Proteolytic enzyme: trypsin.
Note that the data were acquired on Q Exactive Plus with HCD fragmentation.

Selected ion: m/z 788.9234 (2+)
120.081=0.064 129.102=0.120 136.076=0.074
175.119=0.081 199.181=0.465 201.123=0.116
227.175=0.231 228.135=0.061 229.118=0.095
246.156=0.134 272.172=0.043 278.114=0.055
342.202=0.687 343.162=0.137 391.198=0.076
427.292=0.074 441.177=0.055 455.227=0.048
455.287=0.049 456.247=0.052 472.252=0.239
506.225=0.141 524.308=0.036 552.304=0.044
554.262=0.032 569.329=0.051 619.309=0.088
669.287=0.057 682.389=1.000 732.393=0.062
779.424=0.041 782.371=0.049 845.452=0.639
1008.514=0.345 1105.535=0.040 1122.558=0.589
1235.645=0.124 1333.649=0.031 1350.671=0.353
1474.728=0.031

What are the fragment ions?
175.12 = y1 +R; 246.16 = y2 +A; 472.25 = y4 +PE; 682.39 = y6 +PL; 845.45 = y7 +Y; 1008.51 = y8 +Y; 1122.56 = y9 +N; 1235.65 = y10 +I; 1350.67 = y11 +D; 227.18 = b2 +II; 342.20 = b3 +D; 455.29 = b4 +I; 569.33 = b5 +N; 732.39 = b6 +Y; 455.23 = y4-NH3; 1105.54 = y9-NH3; 1333.65 = y11-NH3; 552.30 = b5-NH3; 199.18 = a2; 427.29 = a4; 201.12 = internal ID-CO; 228.14 = internal IN; 229.12 = internal ID; 278.11 = internal NY; 343.16 = internal DIN; 391.20 = internal INY; 441.18 = internal NYY; 456.25 = internal IDIN; 506.23 = internal DINY; 554.26 = internal INYY; 136.08 = Imm-Y

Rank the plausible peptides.
IIDINYYPLPEAR [0.99]

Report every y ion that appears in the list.
y1, y2, y4, y6, y7, y8, y9, y10 and y11.

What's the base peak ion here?
The signal at m/z 682.389 corresponds to y6, namely the last 6 residues (PLPEAR), charge 1+.